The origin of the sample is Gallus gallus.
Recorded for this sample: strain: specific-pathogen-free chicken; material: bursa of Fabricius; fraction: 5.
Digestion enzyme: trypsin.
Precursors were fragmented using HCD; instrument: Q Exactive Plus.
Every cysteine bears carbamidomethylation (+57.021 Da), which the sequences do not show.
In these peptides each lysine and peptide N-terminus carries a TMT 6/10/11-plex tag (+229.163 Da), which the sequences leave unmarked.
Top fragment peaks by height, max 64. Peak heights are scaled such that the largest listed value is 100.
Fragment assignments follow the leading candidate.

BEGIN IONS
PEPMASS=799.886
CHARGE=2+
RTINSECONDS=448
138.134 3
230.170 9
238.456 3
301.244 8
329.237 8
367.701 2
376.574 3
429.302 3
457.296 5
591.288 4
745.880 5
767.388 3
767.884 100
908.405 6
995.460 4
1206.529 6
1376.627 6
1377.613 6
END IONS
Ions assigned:
767.884 → prec-CH4SO++
230.170 → intact tag
329.237 → b1
301.244 → a1
908.405 → y8
1206.529 → b9-NH3
457.296 → b2
591.288 → y5
429.302 → a2
Putative peptide: VQM(ox)SSTESQNSR (90%)
Chemical formula: C59[13C]4H108N19[15N]O26S | Intensity explained: 81% | Backbone bonds with an ion: 4 of 11 | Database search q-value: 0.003 | Source protein: TATA element modulatory factor 1 (TMF1, A0A8V0ZBG5) | Observed mass: 1597.757 Da | Order taken from the database: M3-S4, S5-E7, S8-R12